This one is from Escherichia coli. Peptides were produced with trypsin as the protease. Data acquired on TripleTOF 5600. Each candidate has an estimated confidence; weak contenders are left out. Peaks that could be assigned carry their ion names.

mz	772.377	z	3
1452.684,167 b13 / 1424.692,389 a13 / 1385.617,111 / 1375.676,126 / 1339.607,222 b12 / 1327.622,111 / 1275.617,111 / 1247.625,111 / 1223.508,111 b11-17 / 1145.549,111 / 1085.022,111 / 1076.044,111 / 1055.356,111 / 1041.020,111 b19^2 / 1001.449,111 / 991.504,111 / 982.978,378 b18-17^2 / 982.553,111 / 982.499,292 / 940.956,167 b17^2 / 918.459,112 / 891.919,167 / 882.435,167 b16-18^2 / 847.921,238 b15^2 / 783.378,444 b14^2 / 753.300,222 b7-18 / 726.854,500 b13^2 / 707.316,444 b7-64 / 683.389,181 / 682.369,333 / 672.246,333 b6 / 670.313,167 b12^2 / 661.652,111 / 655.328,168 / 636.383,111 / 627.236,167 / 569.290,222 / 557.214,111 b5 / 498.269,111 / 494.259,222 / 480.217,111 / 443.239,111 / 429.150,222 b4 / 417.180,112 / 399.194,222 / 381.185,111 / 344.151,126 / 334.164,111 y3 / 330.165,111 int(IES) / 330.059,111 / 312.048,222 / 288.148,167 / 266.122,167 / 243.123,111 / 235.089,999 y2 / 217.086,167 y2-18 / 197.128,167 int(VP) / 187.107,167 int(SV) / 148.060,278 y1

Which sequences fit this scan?
1) SGM[Oxidation]HQDVPKEDVIIESVTVSE	0.99

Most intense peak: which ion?
The peak at m/z 235.089 belongs to y2, i.e. the last 2 residues (SE), charge 1+.